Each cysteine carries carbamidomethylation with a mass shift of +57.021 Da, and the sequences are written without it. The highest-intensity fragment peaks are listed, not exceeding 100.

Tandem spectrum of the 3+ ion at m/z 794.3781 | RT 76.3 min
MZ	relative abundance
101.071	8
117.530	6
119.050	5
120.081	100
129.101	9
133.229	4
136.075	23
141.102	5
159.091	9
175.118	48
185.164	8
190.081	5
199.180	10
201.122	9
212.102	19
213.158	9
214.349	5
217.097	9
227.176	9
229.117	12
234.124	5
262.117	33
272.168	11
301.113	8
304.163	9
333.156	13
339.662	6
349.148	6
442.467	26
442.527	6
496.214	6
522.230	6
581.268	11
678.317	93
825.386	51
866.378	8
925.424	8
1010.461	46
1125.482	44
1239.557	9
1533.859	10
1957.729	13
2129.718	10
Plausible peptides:
  FNAYNFSSVLIDGQFPNYER [0.99]
Modified residues: none; Elemental formula: C110H153N27O33; Precursor mass error: +0.0 ppm; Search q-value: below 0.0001; Source protein: Beta sliding clamp (HMPREF9195_00790, A0AA87TFA2); Position in protein: 227-246; Measured neutral mass: 2380.112 Da; Residues the ladder does not order: F1-N2, N5-I11, G13-Q14, N17-Y18
Assigned peaks:
175.118 y1
304.163 y2
581.268 y4
678.317 y5
339.662 y5(2+)
825.386 y6
1010.461 y8
1125.482 y9
262.117 b2
333.156 b3
496.214 b4
234.124 a2
185.164 internal VL-CO
199.180 internal LI-CO
201.122 internal ID-CO
212.102 internal PN
213.158 internal VL
227.176 internal LI
229.117 internal ID
301.113 internal DGQ
349.148 internal NAY
522.230 internal FPNY
101.071 imm(Q)
120.081 imm(F)
136.075 imm(Y)

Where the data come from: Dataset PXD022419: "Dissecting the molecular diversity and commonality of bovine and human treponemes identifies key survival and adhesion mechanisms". Sample conditions: material: cell pellet. Digestion was done with trypsin. Source instrument: Q Exactive.